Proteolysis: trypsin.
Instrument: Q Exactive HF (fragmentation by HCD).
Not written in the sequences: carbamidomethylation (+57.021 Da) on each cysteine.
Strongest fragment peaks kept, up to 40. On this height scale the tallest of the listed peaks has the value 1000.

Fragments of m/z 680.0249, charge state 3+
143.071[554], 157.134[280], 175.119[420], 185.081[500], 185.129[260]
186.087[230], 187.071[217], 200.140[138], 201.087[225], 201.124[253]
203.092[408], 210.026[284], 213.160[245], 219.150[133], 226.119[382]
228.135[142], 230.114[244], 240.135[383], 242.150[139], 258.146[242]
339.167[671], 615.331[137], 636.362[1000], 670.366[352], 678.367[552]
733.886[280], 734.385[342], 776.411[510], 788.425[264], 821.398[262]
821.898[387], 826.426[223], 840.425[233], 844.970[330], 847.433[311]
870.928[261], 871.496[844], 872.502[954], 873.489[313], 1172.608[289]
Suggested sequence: EGVIVRPVANYGM(+15.99)PNHLR (60%)
Observed mass: 2037.053 Da
Fragment annotation: 175.119 = y1, 636.362 = y5, 840.425 = y7, 187.071 = b2, 776.411 = y7-CH4SO, 258.146 = a3